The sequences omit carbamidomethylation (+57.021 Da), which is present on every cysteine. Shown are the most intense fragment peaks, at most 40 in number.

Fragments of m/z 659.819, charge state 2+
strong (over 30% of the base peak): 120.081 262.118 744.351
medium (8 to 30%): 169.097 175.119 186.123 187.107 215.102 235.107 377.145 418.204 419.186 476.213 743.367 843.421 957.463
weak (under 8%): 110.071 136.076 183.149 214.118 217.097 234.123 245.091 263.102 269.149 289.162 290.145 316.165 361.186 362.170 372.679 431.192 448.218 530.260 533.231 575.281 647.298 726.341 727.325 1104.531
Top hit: VDFNVPLDEN(+0.98)R - 0.70; alternatively anything else - 0.30
Precursor neutral mass: 1317.623 Da
Peak identities: 120.081 imm. F; 175.119 y1; 186.123 internal-NV-CO; 187.107 a2; 214.118 internal-NV; 215.102 b2; 234.123 internal-FN-CO; 235.107 internal-DF-CO; 262.118 internal-FN; 263.102 internal-DF; 290.145 y2; 361.186 internal-FNV; 362.170 b3; 372.679 y6^2; 377.145 internal-DFN; 419.186 y3; 448.218 a4; 476.213 b4; 575.281 b5; 647.298 y5; 726.341 y6-H2O; 727.325 y6-NH3; 744.351 y6; 843.421 y7; 957.463 y8; 1104.531 y9

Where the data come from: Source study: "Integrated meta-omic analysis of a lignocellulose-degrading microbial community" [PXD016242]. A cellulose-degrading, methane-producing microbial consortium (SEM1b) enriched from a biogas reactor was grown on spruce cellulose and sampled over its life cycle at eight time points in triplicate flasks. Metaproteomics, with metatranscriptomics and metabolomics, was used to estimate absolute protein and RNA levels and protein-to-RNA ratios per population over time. The sample: organism: SEM1b microbial consortium (Ruminiclostridium thermocellum, Coprothermobacter proteolyticus, Methanothermobacter thermautotrophicus and others); material: cells from culture; medium: spruce cellulose medium; time: 13 h. Enzymatic digestion was performed using trypsin. Spectra were acquired by HCD fragmentation; the instrument was Q Exactive.